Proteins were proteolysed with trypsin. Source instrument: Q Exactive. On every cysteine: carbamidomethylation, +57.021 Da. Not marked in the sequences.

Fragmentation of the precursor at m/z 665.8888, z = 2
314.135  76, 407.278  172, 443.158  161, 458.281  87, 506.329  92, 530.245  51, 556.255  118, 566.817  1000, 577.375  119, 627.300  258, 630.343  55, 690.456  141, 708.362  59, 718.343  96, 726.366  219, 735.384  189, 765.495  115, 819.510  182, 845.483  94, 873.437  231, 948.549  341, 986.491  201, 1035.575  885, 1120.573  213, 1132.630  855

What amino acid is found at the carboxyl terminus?
Lysine, symbol K.

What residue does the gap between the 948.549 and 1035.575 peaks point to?
The residue mass of serine (S) is 87.032, which matches the gap of 87.026.

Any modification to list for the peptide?
No modification to report.

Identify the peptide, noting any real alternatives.
VVPSEELAVFIK
P(correct): 99%

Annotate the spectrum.
internal-PSE 314.14; y4 506.33; y10^2 566.82; y5 577.38; internal-PSEELA 627.30; y6 690.46; y7 819.51; y8 948.55; y9 1035.58; y10 1132.63

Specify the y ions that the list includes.
y4, y5, y6, y7, y8, y9 and y10.

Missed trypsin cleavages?
None were missed.

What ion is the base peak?
m/z: 566.817 | Ion: y10^2 | Description: the last 10 residues (PSEELAVFIK), charge 2+

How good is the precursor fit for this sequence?
That is an error of +6.5 ppm, since the calculated m/z is 665.8845.